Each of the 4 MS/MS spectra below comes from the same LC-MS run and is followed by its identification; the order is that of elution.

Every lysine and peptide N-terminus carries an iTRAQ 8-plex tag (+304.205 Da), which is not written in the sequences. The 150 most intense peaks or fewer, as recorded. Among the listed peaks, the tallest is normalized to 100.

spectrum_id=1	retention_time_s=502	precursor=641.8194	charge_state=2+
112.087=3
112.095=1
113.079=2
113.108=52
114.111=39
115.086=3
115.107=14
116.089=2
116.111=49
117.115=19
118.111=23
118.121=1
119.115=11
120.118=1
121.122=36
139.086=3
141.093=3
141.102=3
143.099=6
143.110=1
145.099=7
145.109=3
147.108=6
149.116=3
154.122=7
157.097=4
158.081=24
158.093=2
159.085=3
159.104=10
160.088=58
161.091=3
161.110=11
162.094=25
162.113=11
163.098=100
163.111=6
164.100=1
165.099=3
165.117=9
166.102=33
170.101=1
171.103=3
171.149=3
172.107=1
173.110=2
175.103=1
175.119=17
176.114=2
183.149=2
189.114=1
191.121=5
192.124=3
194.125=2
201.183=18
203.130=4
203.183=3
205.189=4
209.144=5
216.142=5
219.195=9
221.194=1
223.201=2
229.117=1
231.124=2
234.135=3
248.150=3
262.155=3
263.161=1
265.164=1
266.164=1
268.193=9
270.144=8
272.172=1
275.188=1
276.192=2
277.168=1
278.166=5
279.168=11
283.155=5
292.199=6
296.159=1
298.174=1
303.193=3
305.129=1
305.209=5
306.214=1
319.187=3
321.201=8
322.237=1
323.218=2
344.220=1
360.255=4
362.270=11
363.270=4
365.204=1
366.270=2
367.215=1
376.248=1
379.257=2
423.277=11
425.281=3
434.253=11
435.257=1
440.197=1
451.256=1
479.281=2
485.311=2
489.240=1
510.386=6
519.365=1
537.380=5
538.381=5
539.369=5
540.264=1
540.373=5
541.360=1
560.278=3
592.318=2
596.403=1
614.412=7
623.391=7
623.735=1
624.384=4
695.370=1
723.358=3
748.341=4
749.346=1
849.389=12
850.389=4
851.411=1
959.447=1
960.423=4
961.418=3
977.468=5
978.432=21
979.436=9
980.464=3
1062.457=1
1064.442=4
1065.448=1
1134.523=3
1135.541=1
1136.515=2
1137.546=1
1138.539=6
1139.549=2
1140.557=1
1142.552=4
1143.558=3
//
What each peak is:
175.119 y1
489.240 y4
560.278 y5
748.341 y7
849.389 y8
434.253 b1
592.318 b3
723.358 b4
851.411 b6
158.093 y1-NH3
695.370 a4
112.087 imm(R-NH3)
113.108 tag reporter
114.111 tag reporter
115.107 tag reporter
116.111 tag reporter
117.115 tag reporter
118.111 tag reporter
118.121 tag reporter
119.115 tag reporter
120.118 tag reporter
121.122 tag reporter
435.257 b1 M+1
749.346 y7 M+1
850.389 y8 M+1
Interpretation: ETGMAGQER - probable
Modified residues: only the fixed ones; Precursor error: -3.7 ppm; Bonds covered: 7 of 8

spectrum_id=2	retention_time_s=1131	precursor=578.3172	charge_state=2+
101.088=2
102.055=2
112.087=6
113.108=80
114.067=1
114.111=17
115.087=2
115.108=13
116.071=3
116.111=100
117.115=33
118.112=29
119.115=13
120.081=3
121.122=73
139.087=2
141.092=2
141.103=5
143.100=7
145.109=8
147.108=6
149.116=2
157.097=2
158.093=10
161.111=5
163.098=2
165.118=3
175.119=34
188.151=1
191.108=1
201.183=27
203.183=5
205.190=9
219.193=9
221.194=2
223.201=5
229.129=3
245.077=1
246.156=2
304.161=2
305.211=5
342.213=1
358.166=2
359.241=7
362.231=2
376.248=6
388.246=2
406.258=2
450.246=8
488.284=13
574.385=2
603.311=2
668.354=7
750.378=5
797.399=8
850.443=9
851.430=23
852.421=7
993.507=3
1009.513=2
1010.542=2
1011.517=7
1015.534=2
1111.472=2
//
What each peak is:
175.119 y1
246.156 y2
359.241 y3
488.284 y4
603.311 y5
750.378 y6
406.258 b1
668.354 b3
797.399 b4
158.093 y1-NH3
229.129 y2-NH3
342.213 y3-NH3
102.055 imm(E)
112.087 imm(R-NH3)
305.211 intact tag
113.108 tag reporter
114.111 tag reporter
115.108 tag reporter
116.111 tag reporter
117.115 tag reporter
118.112 tag reporter
119.115 tag reporter
121.122 tag reporter
Interpretation: TFDEIAR - secure
Modified residues: only the fixed ones; Precursor error: -3.5 ppm; Bonds covered: 6 of 6; Source protein: Solute carrier family 2 member 3a (A0A3Q1GUN2)

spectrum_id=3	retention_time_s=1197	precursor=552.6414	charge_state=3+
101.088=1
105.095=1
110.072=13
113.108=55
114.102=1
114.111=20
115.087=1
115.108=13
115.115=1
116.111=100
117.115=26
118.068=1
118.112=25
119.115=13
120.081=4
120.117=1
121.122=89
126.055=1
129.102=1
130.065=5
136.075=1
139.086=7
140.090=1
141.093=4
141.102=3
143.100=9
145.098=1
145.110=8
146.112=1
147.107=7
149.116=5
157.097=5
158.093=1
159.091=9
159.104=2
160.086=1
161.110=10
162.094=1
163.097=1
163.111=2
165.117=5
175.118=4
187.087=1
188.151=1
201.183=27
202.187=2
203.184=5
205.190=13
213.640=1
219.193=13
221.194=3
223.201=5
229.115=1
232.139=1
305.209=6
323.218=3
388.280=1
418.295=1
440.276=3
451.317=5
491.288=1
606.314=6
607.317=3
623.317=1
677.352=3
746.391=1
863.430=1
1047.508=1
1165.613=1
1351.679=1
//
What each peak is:
451.317 y1
1165.613 y7
491.288 b1
606.314 b2
677.352 b3
863.430 b4
159.091 imm(W)
305.209 intact tag
113.108 tag reporter
114.102 tag reporter
114.111 tag reporter
115.108 tag reporter
115.115 tag reporter
116.111 tag reporter
117.115 tag reporter
118.112 tag reporter
119.115 tag reporter
120.117 tag reporter
121.122 tag reporter
607.317 b2 M+1
Interpretation: WDAWEGRK - probable
Modified residues: only the fixed ones; Precursor error: -1.0 ppm; Bonds covered: 5 of 7; Source protein: Acyl-CoA binding domain containing 7 (A0A3Q1FUJ5)

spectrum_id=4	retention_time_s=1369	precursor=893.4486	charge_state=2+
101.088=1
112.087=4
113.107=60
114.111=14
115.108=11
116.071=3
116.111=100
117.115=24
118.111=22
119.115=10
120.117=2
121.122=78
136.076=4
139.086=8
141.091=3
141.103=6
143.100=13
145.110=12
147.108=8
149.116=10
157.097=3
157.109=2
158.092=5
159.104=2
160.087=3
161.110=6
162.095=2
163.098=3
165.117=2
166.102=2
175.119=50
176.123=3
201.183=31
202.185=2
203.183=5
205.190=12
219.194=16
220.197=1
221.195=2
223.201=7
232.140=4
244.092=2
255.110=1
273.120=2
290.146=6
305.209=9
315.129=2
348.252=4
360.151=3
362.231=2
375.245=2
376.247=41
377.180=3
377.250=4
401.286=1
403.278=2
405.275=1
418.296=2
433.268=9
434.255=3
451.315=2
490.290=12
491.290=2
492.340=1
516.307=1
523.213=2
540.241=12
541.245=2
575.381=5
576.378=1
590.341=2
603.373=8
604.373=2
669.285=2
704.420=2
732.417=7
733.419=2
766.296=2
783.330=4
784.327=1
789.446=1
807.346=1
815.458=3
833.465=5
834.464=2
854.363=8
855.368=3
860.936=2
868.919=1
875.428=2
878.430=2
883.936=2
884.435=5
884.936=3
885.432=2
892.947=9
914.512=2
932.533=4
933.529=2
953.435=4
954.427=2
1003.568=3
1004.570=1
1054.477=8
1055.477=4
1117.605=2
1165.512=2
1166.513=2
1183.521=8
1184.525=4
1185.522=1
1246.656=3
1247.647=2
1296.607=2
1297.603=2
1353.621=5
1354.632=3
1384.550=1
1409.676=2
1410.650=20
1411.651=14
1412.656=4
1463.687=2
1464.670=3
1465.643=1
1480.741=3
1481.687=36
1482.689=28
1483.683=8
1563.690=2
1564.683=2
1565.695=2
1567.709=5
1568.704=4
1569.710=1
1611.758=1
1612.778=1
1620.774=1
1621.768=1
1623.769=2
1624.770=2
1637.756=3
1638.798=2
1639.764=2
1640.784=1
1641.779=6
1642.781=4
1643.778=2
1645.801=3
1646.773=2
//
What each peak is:
175.119 y1
290.146 y2
377.180 y3
540.241 y4
669.285 y5
783.330 y6
854.363 y7
953.435 y8
1054.477 y9
1183.521 y10
1296.607 y11
1353.621 y12
1410.650 y13
376.247 b1
433.268 b2
490.290 b3
603.373 b4
732.417 b5
833.465 b6
932.533 b7
1003.568 b8
1117.605 b9
1246.656 b10
1611.758 b13
157.109 y1-H2O
158.092 y1-NH3
273.120 y2-NH3
360.151 y3-NH3
523.213 y4-NH3
766.296 y6-NH3
1165.512 y10-H2O
815.458 b6-H2O
914.512 b7-H2O
348.252 a1
405.275 a2
575.381 a4
704.420 a5
884.435 parent-H2O++
244.092 internal NE
315.129 internal ANE
112.087 imm(R-NH3)
136.076 imm(Y)
305.209 intact tag
113.107 tag reporter
114.111 tag reporter
115.108 tag reporter
116.111 tag reporter
117.115 tag reporter
118.111 tag reporter
119.115 tag reporter
120.117 tag reporter
121.122 tag reporter
176.123 y1 M+1
377.250 b1 M+1
491.290 b3 M+1
541.245 y4 M+1
604.373 b4 M+1
733.419 b5 M+1
784.327 y6 M+1
834.464 b6 M+1
855.368 y7 M+1
884.936 parent-H2O++ M+1
885.432 parent-H2O++ M+2
933.529 b7 M+1
1004.570 b8 M+1
1055.477 y9 M+1
1166.513 y10-H2O M+1
1184.525 y10 M+1
1185.522 y10 M+2
1297.603 y11 M+1
1354.632 y12 M+1
1411.651 y13 M+1
1412.656 y13 M+2
Interpretation: AGGIETVANEYSDR - secure
Modified residues: only the fixed ones; Precursor error: -1.2 ppm; Bonds covered: 13 of 13; Source protein: Heat shock protein 4b (A0A3Q1GC59)

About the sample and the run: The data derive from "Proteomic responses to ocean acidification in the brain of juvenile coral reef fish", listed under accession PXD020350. The sample comes from Acanthochromis polyacanthus. Sample details: material: whole brain; time: juvenile, 5 weeks old; extract: protein, tryptic peptides, SCX fractionated; mixed channels: control and elevated CO2 (short-term, long-term, inter-generational) for sensitive and tolerant parental phenotypes. Cleavage enzyme: trypsin. Source instrument: Q Exactive HF.